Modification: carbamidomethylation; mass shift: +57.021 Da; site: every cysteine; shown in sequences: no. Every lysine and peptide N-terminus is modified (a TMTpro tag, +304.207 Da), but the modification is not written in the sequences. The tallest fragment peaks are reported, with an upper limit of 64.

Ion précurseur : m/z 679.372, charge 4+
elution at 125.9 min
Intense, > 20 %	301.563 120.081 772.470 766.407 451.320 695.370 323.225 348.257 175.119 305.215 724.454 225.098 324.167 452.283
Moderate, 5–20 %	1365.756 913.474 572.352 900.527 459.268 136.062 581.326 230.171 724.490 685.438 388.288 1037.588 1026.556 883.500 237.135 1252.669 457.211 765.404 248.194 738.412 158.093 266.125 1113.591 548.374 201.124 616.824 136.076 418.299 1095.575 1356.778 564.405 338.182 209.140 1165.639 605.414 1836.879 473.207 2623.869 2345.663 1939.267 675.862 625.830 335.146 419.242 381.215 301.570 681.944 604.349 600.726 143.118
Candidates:
1. FENAFLSHVISQHQSLLGNIR (prob. 99%)
Monoisotopic mass: 2713.4625 Da
Cleavages seen: 18 of 20
Protein match: ATP synthase F(1) complex subunit alpha, mitochondrial (Atp5f1a, Q03265)
Residues: 507-527
Taxon: Mus musculus
Neutral mass: 2713.459 Da
Order not fixed by the main ion series: G18-I20
Assigned peaks: y1+ = 175.119, y4+ = 459.268, y5+ = 572.352, y6+ = 685.438, y7+ = 772.470, y8+ = 900.527, y9+ = 1037.588, y10+ = 1165.639, y11+ = 1252.669, y12+ = 1365.756, b1+ = 452.283, b2+ = 581.326, b3+ = 695.370, b4+ = 766.407, b5+ = 913.474, b6+ = 1026.556, b7+ = 1113.591, b8++ = 625.830, y1-NH3+ = 158.093, y8-NH3+ = 883.500, b7-H2O+ = 1095.575, b8-H2O++ = 616.824, a4+ = 738.412, LS internal = 201.124, HV-CO internal = 209.140, SH internal = 225.098, HV internal = 237.135, QH internal = 266.125, SHV internal = 324.167, LSH internal = 338.182, Imm-F = 120.081, whole tag = 305.215

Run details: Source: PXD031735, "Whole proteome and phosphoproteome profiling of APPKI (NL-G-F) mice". In terms of species, the sample is from Mus musculus. Sample details: material: brain. The proteins had been digested by trypsin. Peptides were fragmented with HCD and the spectra were recorded on Q Exactive HF.